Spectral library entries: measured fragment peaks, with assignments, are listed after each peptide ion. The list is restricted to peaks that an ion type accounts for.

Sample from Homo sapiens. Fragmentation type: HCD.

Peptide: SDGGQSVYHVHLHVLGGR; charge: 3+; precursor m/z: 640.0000
picco 203.066: 181 "b2", picco 400.196: 102 "int VYH"
picco 402.245: 161 "y4", picco 501.312: 192 "y5"
picco 562.827: 178 "y10++", picco 572.639: 525 "y16+++"
picco 633.992: 234 "prec-H2O+++", picco 638.369: 211 "y6"
picco 644.356: 503 "y11++", picco 693.894: 191 "y12++"
picco 737.408: 999 "y13++", picco 792.429: 134 "y14-H2O++"
picco 801.429: 143 "y14++", picco 858.455: 408 "y16++"
picco 888.517: 472 "y8", picco 907.454: 138 "y17-NH3++"
Est. probability: 99%

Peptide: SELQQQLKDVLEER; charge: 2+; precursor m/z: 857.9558
picco 158.093: 81 "y1-NH3", picco 175.120: 516 "y1"
picco 189.088: 118 "a2", picco 217.083: 721 "b2"
picco 242.151: 357 "int LQ", picco 257.126: 125 "int QQ"
picco 304.162: 954 "y2", picco 330.167: 210 "b3"
picco 433.207: 191 "y3", picco 441.202: 87 "b4-NH3"
picco 458.225: 170 "b4", picco 546.291: 368 "y4"
picco 620.833: 155 "y10-NH3++", picco 645.361: 999 "y5"
picco 714.348: 121 "b6", picco 749.919: 502 "y12++"
picco 760.391: 851 "y6", picco 827.428: 125 "b7"
picco 849.446: 163 "prec-NH3++", picco 888.483: 833 "y7"
picco 1001.569: 751 "y8", picco 1111.624: 158 "y9-H2O"
picco 1112.611: 373 "y9-NH3", picco 1129.617: 203 "y9"
picco 1239.688: 346 "y10-H2O", picco 1240.654: 159 "y10-NH3"
picco 1257.684: 450 "y10"
Est. probability: 99%